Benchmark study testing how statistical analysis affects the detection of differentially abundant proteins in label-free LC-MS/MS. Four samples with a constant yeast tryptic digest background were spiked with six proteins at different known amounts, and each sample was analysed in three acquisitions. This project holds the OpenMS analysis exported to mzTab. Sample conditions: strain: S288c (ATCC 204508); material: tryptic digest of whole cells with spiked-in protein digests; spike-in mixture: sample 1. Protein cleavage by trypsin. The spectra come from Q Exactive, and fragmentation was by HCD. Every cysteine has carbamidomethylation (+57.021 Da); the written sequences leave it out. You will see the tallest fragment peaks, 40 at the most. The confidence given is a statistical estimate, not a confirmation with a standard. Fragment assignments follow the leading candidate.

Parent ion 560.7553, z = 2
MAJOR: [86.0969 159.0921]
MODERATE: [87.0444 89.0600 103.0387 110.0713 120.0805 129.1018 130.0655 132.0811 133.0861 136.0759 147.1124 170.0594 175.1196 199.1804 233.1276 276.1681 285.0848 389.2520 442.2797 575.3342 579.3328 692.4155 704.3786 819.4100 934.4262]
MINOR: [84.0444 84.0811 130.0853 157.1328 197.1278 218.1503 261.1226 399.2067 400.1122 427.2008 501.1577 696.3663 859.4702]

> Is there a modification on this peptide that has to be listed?
None.

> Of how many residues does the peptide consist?
Residues: 8.

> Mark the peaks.
84.0444: imm. E-H2O
86.0969: imm. L/I
159.0921: imm. W
175.1196: y1
276.1681: y2
389.2520: y3
575.3342: y4
704.3786: y5
819.4100: y6
934.4262: y7

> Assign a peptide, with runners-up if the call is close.
WDDEWITR
Estimated confidence: 99%
Could also be: none found

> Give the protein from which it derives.
Uncharacterized GTP-binding protein YGR210C (YGR210C, P42942), residues 204 to 211.

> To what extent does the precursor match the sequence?
Calculated m/z: 560.7565; error: -2.2 ppm.

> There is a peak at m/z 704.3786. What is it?
The ion y5 gives the peak at m/z 704.3786; it corresponds to the last 5 residues (EWITR), charge 1+.

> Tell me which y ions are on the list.
y1, y2, y3, y4, y5, y6 and y7.